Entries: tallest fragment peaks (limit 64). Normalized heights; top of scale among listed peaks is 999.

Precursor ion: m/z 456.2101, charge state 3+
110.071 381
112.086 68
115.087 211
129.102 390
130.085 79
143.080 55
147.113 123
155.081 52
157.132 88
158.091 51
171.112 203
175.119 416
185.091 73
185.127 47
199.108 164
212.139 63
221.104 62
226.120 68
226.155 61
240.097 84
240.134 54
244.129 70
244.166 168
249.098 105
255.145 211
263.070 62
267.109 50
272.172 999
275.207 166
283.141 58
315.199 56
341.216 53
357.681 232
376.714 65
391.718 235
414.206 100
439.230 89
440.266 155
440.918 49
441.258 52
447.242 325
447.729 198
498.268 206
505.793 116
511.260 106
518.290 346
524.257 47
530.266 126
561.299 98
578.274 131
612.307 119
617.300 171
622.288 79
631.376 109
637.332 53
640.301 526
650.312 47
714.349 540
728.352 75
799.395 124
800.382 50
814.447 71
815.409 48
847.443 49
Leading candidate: AAM[+15.9949]DDSEIAGDKK [fairly confident, 90%]
Mods: oxidation on M3; Share of listed intensity explained: 17%; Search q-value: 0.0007; Source protein: MICOS complex subunit MIC60 (IMMT, F1MXX0); Protein positions: 247-259; Taxon: Bos taurus; Residues the ladder does not order: M3-D5, S6-E7, A9-D11
Matched peaks: 147.113: y1, 275.207: y2, 518.290: y5, 631.376: y6, 847.443: y8, 143.080: b2, 129.102: y1-H2O, 130.085: y1-NH3, 226.120: b3-CH4SO, 115.087: a2

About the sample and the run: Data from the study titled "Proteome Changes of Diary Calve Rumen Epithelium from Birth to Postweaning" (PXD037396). Taxonomy: Bos taurus. Sample conditions: strain: Holstein; material: rumen epithelium. Proteins were subjected to digestion with trypsin. The spectra come from Q Exactive HF, and fragmentation was by HCD.